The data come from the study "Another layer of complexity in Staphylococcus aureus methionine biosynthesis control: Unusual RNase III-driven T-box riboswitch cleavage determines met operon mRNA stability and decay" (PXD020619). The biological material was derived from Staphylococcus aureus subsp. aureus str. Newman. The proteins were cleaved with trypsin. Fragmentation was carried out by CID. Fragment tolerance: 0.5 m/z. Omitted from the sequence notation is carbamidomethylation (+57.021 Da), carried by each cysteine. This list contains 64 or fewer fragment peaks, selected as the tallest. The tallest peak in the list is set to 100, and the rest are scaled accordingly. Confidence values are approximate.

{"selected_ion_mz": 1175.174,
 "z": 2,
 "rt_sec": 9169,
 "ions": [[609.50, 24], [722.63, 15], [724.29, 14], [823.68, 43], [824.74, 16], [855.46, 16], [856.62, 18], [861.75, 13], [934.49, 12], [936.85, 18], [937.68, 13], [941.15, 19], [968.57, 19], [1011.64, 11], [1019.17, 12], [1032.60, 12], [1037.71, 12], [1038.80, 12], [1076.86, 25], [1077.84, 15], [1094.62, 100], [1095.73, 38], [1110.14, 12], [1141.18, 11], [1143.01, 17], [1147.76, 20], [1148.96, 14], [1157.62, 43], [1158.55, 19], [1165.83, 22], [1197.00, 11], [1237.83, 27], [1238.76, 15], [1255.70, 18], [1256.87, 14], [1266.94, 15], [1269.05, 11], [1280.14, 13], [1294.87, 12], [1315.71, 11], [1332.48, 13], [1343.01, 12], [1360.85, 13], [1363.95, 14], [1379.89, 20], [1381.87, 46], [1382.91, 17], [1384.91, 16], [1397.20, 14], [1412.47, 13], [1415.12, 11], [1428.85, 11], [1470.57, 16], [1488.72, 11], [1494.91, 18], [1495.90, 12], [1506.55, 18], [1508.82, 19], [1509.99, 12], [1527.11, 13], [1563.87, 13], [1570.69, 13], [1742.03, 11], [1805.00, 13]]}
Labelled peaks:
609.50	y6+
722.63	y7+ +L
823.68	y8+ +T
936.85	y9+ +I
1037.71	y10+ +T
1094.62	y11+ +G
1165.83	y12+ +A
1266.94	y13+ +T
1381.87	y14+ +D
1494.91	y15+ +I
855.46	b8+
968.57	b9+ +I
1255.70	b12+ +DTA
1527.11	b15+ +GTI
1147.76	y12-H2O+
1237.83	b12-H2O+
1294.87	b13-H2O+
1508.82	b15-H2O+
824.74	y8+ isotope
937.68	y9+ isotope
1095.73	y11+ isotope
1148.96	y12-H2O+ isotope
1238.76	b12-H2O+ isotope
1256.87	b12+ isotope
1382.91	y14+ isotope
1495.90	y15+ isotope
1509.99	b15-H2O+ isotope
Peptide candidates:
- TAIIIDDIIDTAGTITLAAQALK[Label:13C(6)15N(2)] (secure, 99%)
Mods: a heavy SILAC label on K23
Molecular formula: C98[13C]6H181N23[15N]2O35
Calculated mass: 2348.3294 Da
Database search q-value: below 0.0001
Source protein: Ribose-phosphate pyrophosphokinase (prs, P65236)
Protein positions: 223-245
Organism: Staphylococcus aureus
Order not shown by the fragments: T1-I8, A18-K23